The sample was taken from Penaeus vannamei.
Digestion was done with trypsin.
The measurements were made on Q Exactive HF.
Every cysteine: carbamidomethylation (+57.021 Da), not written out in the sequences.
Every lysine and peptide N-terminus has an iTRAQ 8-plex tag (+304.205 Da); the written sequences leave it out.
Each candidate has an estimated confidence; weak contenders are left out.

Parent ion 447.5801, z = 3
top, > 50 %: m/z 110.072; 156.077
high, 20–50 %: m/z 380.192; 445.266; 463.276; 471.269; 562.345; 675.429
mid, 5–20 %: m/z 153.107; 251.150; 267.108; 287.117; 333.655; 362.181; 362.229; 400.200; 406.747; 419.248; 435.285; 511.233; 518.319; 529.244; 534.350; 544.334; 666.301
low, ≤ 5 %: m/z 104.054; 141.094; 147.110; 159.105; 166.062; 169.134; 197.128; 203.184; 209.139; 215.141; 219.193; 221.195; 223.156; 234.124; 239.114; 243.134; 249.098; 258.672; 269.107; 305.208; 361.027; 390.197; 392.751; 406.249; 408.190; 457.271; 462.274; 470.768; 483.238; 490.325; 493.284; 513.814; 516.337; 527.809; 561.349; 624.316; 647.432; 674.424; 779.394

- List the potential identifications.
  GTVIHELMH
Confidence in the match: confident, 99%

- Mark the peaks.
  156.077 [y1+] | 287.117 [y2+] | 400.200 [y3+] | 529.244 [y4+] | 666.301 [y5+] | 333.655 [y5++] | 779.394 [y6+] | 390.197 [y6++] | 362.229 [b1+] | 463.276 [b2+] | 562.345 [b3+] | 675.429 [b4+] | 406.747 [b5++] | 471.269 [b6++] | 527.809 [b7++] | 269.107 [y2-H2O+] | 511.233 [y4-H2O+] | 445.266 [b2-H2O+] | 544.334 [b3-H2O+] | 462.274 [b6-H2O++] | 435.285 [a2+] | 534.350 [a3+] | 647.432 [a4+] | 223.156 [int. IH-CO] | 239.114 [int. HE-CO] | 243.134 [int. EL] | 249.098 [int. HE-H2O] | 251.150 [int. IH] | 267.108 [int. HE] | 362.181 [int. IHE-H2O] | 380.192 [int. IHE] | 104.054 [imm M] | 110.072 [imm H]

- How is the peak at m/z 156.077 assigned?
  That's y1+ at m/z 156.077, in other words the last residue (H), charge 1+.

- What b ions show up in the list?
  b1, b2, b3, b4, b5, b6 and b7.

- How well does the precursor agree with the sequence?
  With a calculated m/z of 447.5814, the error comes to -3.0 ppm.